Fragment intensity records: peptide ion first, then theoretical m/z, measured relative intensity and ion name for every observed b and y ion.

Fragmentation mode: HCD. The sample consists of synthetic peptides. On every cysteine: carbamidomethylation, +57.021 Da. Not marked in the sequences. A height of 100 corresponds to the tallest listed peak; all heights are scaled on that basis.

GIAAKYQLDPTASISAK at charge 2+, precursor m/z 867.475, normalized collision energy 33
147.113  15% [y1];
171.113  32% [b2];
218.150  12% [y2];
242.150  90% [b3];
305.182  41% [y3];
313.187  31% [b4];
418.266  11% [y4];
441.282  7% [b5];
480.761  1% [b9(2+)];
505.298  22% [y5];
576.335  18% [y6];
579.811  1% [b11(2+)];
604.345  30% [b6];
658.846  2% [b13(2+)];
677.383  4% [y7];
711.385  15% [y13(2+)];
715.388  1% [b14(2+)];
732.404  10% [b7];
746.904  6% [y14(2+)];
774.436  100% [y8];
782.422  6% [y15(2+)];
845.488  9% [b8];
889.463  27% [y9];
960.515  23% [b9];
1002.547  24% [y10];
1130.605  19% [y11];
1158.615  1% [b11];
1229.652  2% [b12];
1293.668  37% [y12];
1316.684  3% [b13];
1421.763  8% [y13];
1429.769  1% [b14];
1492.801  3% [y14];
1563.838  2% [y15]

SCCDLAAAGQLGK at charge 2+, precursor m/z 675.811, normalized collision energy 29
147.113  8% [y1];
204.134  25% [y2];
248.070  72% [b2];
317.218  28% [y3];
408.101  11% [b3];
445.277  6% [y4];
502.298  46% [y5];
523.128  33% [b4];
552.279  5% [y11(2+)];
573.336  56% [y6];
632.295  7% [y12(2+)];
636.212  8% [b5];
644.373  86% [y7];
707.249  7% [b6];
715.410  100% [y8];
778.286  5% [b7];
828.494  38% [y9];
849.323  3% [b8];
906.344  1% [b9];
943.521  49% [y10];
1034.403  1% [b10];
1103.551  83% [y11]

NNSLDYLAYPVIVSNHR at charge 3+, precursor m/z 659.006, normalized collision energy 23
175.119  1% [y1];
229.093  39% [b2];
316.125  16% [b3];
363.206  3% [y6(2+)];
429.209  3% [b4];
461.267  43% [y8(2+)];
513.253  8% [y4];
542.799  23% [y9(2+)];
544.236  4% [b5];
578.317  33% [y10(2+)];
612.321  12% [y5];
634.859  37% [y11(2+)];
707.299  2% [b6];
716.391  37% [y12(2+)];
725.405  13% [y6];
773.904  95% [y13(2+)];
820.384  1% [b7];
824.474  5% [y7];
830.446  63% [y14(2+)];
873.962  100% [y15(2+)];
891.421  6% [b8];
921.526  48% [y8];
930.984  3% [y16(2+)];
1054.484  3% [b9];
1084.590  9% [y9];
1155.627  6% [y10];
1250.605  1% [b11]

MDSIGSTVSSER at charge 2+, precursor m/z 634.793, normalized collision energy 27
175.119  2% [y1];
247.075  20% [b2];
334.107  26% [b3];
391.194  4% [y3];
447.191  3% [b4];
478.226  13% [y4];
504.212  1% [b5];
511.759  1% [y10(2+)];
577.294  9% [y5];
678.342  12% [y6];
765.374  18% [y7];
822.395  100% [y8];
935.479  11% [y9];
1022.511  16% [y10];
1137.538  9% [y11]

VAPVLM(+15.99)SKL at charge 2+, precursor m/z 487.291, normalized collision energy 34
132.102  13% [y1];
171.113  26% [b2];
260.197  7% [y2];
268.166  4% [b3];
347.229  12% [y3];
402.238  100% [y7(2+)];
437.757  3% [y8(2+)];
494.264  20% [y4];
607.348  67% [y5];
706.417  29% [y6];
803.470  41% [y7];
874.507  4% [y8]

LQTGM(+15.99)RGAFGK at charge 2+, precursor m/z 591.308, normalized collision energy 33
147.113  28% [y1];
204.134  46% [y2];
242.150  61% [b2];
343.198  7% [b3];
351.203  17% [y3];
470.737  16% [y9(2+)];
479.261  6% [y5];
534.766  32% [y10(2+)];
635.362  4% [y6];
831.414  16% [b8];
839.419  25% [y8];
940.467  100% [y9];
978.483  10% [b9];
1035.504  16% [b10];
1068.526  7% [y10]

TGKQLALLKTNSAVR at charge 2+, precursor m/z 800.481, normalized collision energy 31
175.119  26% [y1];
287.171  23% [b3];
415.230  52% [b4];
528.314  38% [b5];
536.827  7% [y10(2+)];
546.299  14% [y5];
599.351  30% [b6];
647.347  54% [y6];
657.399  26% [y12(2+)];
712.435  32% [b7];
713.425  8% [b14(2+)];
721.446  29% [y13(2+)];
749.957  9% [y14(2+)];
775.442  72% [y7];
825.519  25% [b8];
888.526  83% [y8];
953.614  10% [b9];
1001.610  78% [y9];
1072.647  100% [y10];
1185.731  63% [y11];
1313.790  29% [y12]

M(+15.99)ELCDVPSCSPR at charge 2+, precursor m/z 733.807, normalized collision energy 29
175.119  5% [y1];
272.172  5% [y2];
277.085  26% [b2];
352.163  1% [y6(2+)];
359.204  3% [y3];
390.169  25% [b3];
519.234  1% [y4];
550.200  1% [b4];
606.266  4% [y5];
665.227  7% [b5];
703.319  100% [y6];
764.295  3% [b6];
802.388  22% [y7];
917.415  22% [y8];
1077.445  43% [y9];
1190.529  18% [y10];
1319.572  3% [y11]

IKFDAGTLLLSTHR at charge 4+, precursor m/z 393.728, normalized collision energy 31
156.593  4% [y2(2+)];
175.119  18% [y1];
207.116  4% [y3(2+)];
242.186  4% [b2];
250.632  7% [y4(2+)];
252.644  2% [b4(2+)];
307.174  16% [y5(2+)];
312.178  11% [y2];
363.716  13% [y6(2+)];
413.226  23% [y3];
420.259  3% [y7(2+)];
500.258  100% [y4];
504.282  5% [b4];
575.319  1% [b5];
613.342  72% [y5];
632.340  3% [b6];
726.426  27% [y6];
733.388  7% [b7];
839.510  3% [y7];
846.472  4% [b8]

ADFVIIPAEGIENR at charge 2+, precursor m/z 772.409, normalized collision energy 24
289.162  1% [y2];
334.140  16% [b3];
418.204  1% [y3];
433.208  29% [b4];
443.225  3% [y8(2+)];
499.767  2% [y9(2+)];
546.292  41% [b5];
588.310  4% [y5];
659.376  15% [b6];
717.353  1% [y6];
788.390  2% [y7];
885.442  100% [y8];
998.527  27% [y9];
1111.611  18% [y10];
1210.679  1% [y11]

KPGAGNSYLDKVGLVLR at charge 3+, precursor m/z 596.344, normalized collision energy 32
175.119  17% [y1];
226.155  10% [b2];
288.203  6% [y2];
306.659  1% [b7(2+)];
354.214  1% [b4];
387.271  9% [y3];
392.774  15% [y7(2+)];
450.287  5% [y8(2+)];
500.355  10% [y4];
506.829  4% [y9(2+)];
525.278  4% [b6];
557.377  100% [y5];
566.293  2% [b11(2+)];
588.361  2% [y10(2+)];
612.310  15% [b7];
615.828  16% [b12(2+)];
631.877  2% [y11(2+)];
644.338  4% [b13(2+)];
656.445  62% [y6];
688.898  2% [y12(2+)];
700.880  2% [b14(2+)];
717.409  9% [y13(2+)];
750.414  1% [b15(2+)];
752.928  6% [y14(2+)];
775.373  18% [b8];
781.438  32% [y15(2+)];
784.540  16% [y7];
829.965  74% [y16(2+)];
888.457  15% [b9];
899.567  23% [y8];
1003.484  23% [b10];
1012.651  10% [y9];
1131.579  5% [b11];
1175.715  4% [y10];
1262.747  2% [y11]

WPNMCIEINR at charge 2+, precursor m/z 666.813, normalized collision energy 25
175.119  4% [y1];
284.139  14% [b2];
289.162  10% [y2];
398.182  6% [b3];
402.246  12% [y3];
525.247  10% [y8(2+)];
529.223  6% [b4];
531.289  22% [y4];
573.773  100% [y9(2+)];
644.373  14% [y5];
804.403  28% [y6];
931.380  4% [b7];
935.444  22% [y7];
1049.487  30% [y8];
1146.539  24% [y9]

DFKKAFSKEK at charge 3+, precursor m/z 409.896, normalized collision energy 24
147.113  14% [y1];
246.145  3% [y4(2+)];
263.103  8% [b2];
276.155  3% [y2];
295.668  6% [b5(2+)];
319.679  11% [y5(2+)];
355.198  22% [y6(2+)];
369.203  8% [b6(2+)];
419.245  28% [y7(2+)];
476.766  14% [b8(2+)];
483.293  100% [y8(2+)];
491.282  31% [y4];
519.293  6% [b4];
541.287  28% [b9(2+)];
556.827  19% [y9(2+)];
590.330  6% [b5];
638.351  11% [y5];
709.388  11% [y6];
837.483  6% [y7]

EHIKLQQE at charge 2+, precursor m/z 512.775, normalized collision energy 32
148.060  22% [y1];
267.109  100% [b2];
276.119  22% [y2];
375.219  11% [b6(2+)];
380.193  37% [b3];
404.178  5% [y3];
439.248  6% [b7(2+)];
448.253  33% [y7(2+)];
508.288  6% [b4];
517.262  4% [y4];
621.372  11% [b5];
645.357  39% [y5];
749.430  14% [b6];
758.441  53% [y6]